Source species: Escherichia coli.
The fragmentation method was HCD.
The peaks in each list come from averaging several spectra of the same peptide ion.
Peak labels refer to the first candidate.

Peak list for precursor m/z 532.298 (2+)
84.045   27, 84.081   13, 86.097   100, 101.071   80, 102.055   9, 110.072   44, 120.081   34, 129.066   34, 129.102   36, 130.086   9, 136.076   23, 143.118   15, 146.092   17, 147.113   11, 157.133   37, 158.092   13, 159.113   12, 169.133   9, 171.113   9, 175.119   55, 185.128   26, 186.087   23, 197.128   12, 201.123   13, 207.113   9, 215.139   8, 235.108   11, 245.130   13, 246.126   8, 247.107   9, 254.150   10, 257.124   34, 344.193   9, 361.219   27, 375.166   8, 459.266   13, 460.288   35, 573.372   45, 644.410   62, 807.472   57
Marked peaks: y1 = 175.119 | y3 = 361.219 | y4 = 460.288 | y5 = 573.372 | y6 = 644.410 | y7 = 807.472 | b2 = 129.066 | b3 = 257.124 | y1-NH3 = 158.092 | y3-NH3 = 344.193 | y8-H2O++ = 459.266 | a2 = 101.071 | internal AL-CO = 157.133 | internal AL = 185.128 | internal GQ = 186.087 | internal YA-CO = 207.113 | internal YA = 235.108 | Imm-Q-NH3 = 84.045 | Imm-L/I = 86.097 | Imm-Y = 136.076
First choice: AGQYALVSVR (almost certain, 99%)
Elemental formula: C47H78N14O14
Share of listed intensity explained: 71%
Backbone bonds with an ion: 7 of 9
Organism: Escherichia coli
Residues whose order the peaks leave open: A1-G2, S8-V9